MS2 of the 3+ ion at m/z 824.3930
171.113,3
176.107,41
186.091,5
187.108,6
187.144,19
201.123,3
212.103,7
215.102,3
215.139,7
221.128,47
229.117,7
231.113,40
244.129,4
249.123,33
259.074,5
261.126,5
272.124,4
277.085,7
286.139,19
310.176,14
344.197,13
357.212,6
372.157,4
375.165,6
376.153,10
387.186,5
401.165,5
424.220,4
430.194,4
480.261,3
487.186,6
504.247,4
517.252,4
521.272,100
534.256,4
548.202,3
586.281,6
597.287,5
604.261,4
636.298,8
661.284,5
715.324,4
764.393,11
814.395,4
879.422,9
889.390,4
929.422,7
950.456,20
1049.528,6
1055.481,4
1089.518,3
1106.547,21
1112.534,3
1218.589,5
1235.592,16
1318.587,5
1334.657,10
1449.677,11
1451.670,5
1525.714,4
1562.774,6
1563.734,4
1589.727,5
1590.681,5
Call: FTLGDM[Oxidation]EVLDVEGVADKDPNYK (0.50); alternatively FTLGDVEM[Oxidation]LDVEGVADKDPNYK (0.40)
Measured neutral mass: 2470.157 Da
Fragment ions, taking the likeliest candidate:
m/z 171.11: internal-LG
m/z 187.11: internal-DV-CO
m/z 187.14: internal-TL-CO
m/z 201.12: internal-EV-CO
m/z 212.10: internal-PN
m/z 215.10: internal-DV
m/z 215.14: internal-TL
m/z 221.13: a2
m/z 229.12: internal-EV
m/z 231.11: b2-H2O
m/z 244.13: internal-DK
m/z 249.12: b2
m/z 259.07: internal-M[Oxidation]E-H2O
m/z 277.09: internal-M[Oxidation]E
m/z 286.14: internal-LGD
m/z 310.18: y2
m/z 344.20: b3-H2O
m/z 375.17: internal-PNY
m/z 376.15: internal-M[Oxidation]EV
m/z 387.19: internal-TLGD
m/z 401.17: internal-DVEG
m/z 424.22: y3
m/z 430.19: internal-ADKD
m/z 504.25: y4-NH3
m/z 521.27: y4
m/z 534.26: b5
m/z 636.30: y5
m/z 764.39: y6
m/z 879.42: y7
m/z 950.46: y8
m/z 1049.53: y9
m/z 1055.48: y19 2+
m/z 1089.52: y10-NH3
m/z 1106.55: y10
m/z 1235.59: y11
m/z 1334.66: y12
m/z 1449.68: y13
m/z 1562.77: y14

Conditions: The sample: organism: Helicobacter pylori. Proteins were cut into peptides with trypsin.